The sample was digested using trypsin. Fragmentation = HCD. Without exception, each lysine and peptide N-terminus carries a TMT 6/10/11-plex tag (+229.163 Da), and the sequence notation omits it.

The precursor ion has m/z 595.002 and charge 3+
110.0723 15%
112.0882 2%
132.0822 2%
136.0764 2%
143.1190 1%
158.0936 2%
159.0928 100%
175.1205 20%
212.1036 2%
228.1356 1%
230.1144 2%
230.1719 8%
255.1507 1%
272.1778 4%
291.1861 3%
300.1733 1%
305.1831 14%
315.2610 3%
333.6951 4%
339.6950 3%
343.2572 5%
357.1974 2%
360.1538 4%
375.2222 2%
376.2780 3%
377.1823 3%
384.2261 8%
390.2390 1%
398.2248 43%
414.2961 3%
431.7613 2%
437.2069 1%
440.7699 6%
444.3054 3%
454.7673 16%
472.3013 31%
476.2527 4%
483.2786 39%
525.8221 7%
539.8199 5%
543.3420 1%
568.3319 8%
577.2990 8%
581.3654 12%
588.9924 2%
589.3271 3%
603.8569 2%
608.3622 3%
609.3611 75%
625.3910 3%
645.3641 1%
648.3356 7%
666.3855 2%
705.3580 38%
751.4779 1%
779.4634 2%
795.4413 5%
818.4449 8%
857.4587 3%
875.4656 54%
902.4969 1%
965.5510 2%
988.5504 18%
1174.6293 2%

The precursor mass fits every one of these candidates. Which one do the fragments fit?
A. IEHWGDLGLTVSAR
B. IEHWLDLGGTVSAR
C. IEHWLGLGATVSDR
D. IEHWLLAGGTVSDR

Best fit: C
Counting the matched b and y ions gives 9 for A, 11 for B, 21 for C and 15 for D.

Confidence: confident, 99%
Fragment assignments:
110.0723  immonium H
112.0882  immonium R-NH3
158.0936  y1-NH3
159.0928  immonium W
175.1205  y1
228.1356  int. GLG
230.1144  y4-NH3++
230.1719  cleaved tag
272.1778  int. WL-CO
300.1733  int. WL
305.1831  b3++
315.2610  a1
343.2572  b1
357.1974  int. WLG
360.1538  y3-NH3
377.1823  y3
398.2248  b4++
444.3054  a2
454.7673  b5++
472.3013  b2
476.2527  y4
483.2786  b6++
539.8199  b7++
568.3319  b8++
577.2990  y5
581.3654  a3
588.9924  precursor-H2O+++
589.3271  precursor-NH3+++
609.3611  b3
645.3641  b10-H2O++
648.3356  y6
705.3580  y7
795.4413  b4
818.4449  y8
857.4587  y9-H2O
875.4656  y9
965.5510  b6
988.5504  y10
1174.6293  y11